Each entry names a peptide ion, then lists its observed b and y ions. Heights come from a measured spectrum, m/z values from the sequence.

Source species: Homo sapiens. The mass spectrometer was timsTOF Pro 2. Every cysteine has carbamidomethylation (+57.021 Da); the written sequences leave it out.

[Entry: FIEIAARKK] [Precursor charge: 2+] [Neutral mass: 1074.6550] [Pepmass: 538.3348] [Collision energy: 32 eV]
- m/z:261.160; rel_int:16; label:b2
- m/z:390.202; rel_int:16; label:b3
- m/z:502.346; rel_int:13; label:y4
- m/z:503.286; rel_int:26; label:b4
- m/z:573.383; rel_int:71; label:y5
- m/z:574.324; rel_int:20; label:b5
- m/z:686.467; rel_int:38; label:y6
- m/z:801.462; rel_int:18; label:b7
- m/z:815.510; rel_int:100; label:y7
- m/z:928.594; rel_int:21; label:y8
- m/z:929.557; rel_int:17; label:b8
$$$$

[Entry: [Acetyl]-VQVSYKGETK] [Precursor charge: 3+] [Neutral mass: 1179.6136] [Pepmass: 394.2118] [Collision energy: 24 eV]
- m/z:248.160; rel_int:100; label:y2
- m/z:363.195; rel_int:61; label:y6 2+
- m/z:406.711; rel_int:63; label:y7 2+
- m/z:434.225; rel_int:62; label:y4
- m/z:456.245; rel_int:51; label:b4
- m/z:520.275; rel_int:47; label:y9 2+
- m/z:562.320; rel_int:51; label:y5
- m/z:725.383; rel_int:66; label:y6
- m/z:812.415; rel_int:44; label:y7
$$$$

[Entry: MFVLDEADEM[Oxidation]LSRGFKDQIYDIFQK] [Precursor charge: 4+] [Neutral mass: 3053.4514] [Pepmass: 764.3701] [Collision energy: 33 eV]
- m/z:279.116; rel_int:100; label:b2
- m/z:378.185; rel_int:91; label:b3
- m/z:422.240; rel_int:25; label:y3
- m/z:491.269; rel_int:72; label:b4
- m/z:535.324; rel_int:55; label:y4
- m/z:606.296; rel_int:59; label:b5
- m/z:722.877; rel_int:54; label:y11 2+
- m/z:735.338; rel_int:82; label:b6
- m/z:751.388; rel_int:69; label:y12 2+
- m/z:813.414; rel_int:52; label:y6
- m/z:926.498; rel_int:20; label:y7
- m/z:1054.557; rel_int:46; label:y8
- m/z:1169.584; rel_int:26; label:y9
- m/z:1282.602; rel_int:74; label:y21 2+
$$$$

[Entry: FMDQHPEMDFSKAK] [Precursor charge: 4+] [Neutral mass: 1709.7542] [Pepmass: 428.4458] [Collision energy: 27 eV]
- m/z:218.150; rel_int:29; label:y2
- m/z:346.245; rel_int:77; label:y3
- m/z:433.277; rel_int:62; label:y4
- m/z:478.231; rel_int:83; label:y8 2+
- m/z:522.202; rel_int:54; label:b4
- m/z:526.758; rel_int:100; label:y9 2+
- m/z:580.345; rel_int:66; label:y5
- m/z:595.287; rel_int:63; label:y10 2+
- m/z:695.372; rel_int:53; label:y6
- m/z:716.830; rel_int:42; label:y12 2+
- m/z:826.413; rel_int:74; label:y7
- m/z:885.356; rel_int:62; label:b7
- m/z:955.455; rel_int:71; label:y8
- m/z:1052.508; rel_int:20; label:y9
$$$$

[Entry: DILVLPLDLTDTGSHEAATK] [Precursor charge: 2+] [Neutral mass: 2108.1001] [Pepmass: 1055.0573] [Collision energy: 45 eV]
- m/z:441.271; rel_int:88; label:b4
- m/z:554.355; rel_int:63; label:b5
- m/z:901.437; rel_int:98; label:y9
- m/z:992.603; rel_int:47; label:b9
- m/z:1117.512; rel_int:100; label:y11
- m/z:1555.760; rel_int:29; label:y15
$$$$

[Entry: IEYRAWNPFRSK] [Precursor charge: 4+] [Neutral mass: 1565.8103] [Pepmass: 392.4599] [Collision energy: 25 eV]
- m/z:374.709; rel_int:87; label:y6 2+
- m/z:390.246; rel_int:67; label:y3
- m/z:537.314; rel_int:70; label:y4
- m/z:562.298; rel_int:36; label:b4
- m/z:634.367; rel_int:58; label:y5
- m/z:662.849; rel_int:91; label:y10 2+
- m/z:819.415; rel_int:100; label:b6
$$$$

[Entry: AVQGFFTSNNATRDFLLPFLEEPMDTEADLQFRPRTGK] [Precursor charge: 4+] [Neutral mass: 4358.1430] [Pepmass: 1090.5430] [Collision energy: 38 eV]
- m/z:356.193; rel_int:47; label:b4
- m/z:503.261; rel_int:6; label:b5
- m/z:650.330; rel_int:29; label:b6
- m/z:697.844; rel_int:62; label:b13 2+
- m/z:751.377; rel_int:6; label:b7
- m/z:828.892; rel_int:51; label:b15 2+
- m/z:885.434; rel_int:73; label:b16 2+
- m/z:931.465; rel_int:79; label:y16 2+
- m/z:941.976; rel_int:100; label:b17 2+
- m/z:995.986; rel_int:38; label:y17 2+
- m/z:1060.507; rel_int:58; label:y18 2+
- m/z:1064.036; rel_int:41; label:b19 2+
- m/z:1117.050; rel_int:63; label:y19 2+
- m/z:1120.579; rel_int:31; label:b20 2+
- m/z:1185.100; rel_int:63; label:b21 2+
- m/z:1190.584; rel_int:53; label:y20 2+
- m/z:1239.110; rel_int:93; label:y21 2+
- m/z:1249.621; rel_int:36; label:b22 2+
- m/z:1295.652; rel_int:57; label:y22 2+
- m/z:1352.194; rel_int:75; label:y23 2+
$$$$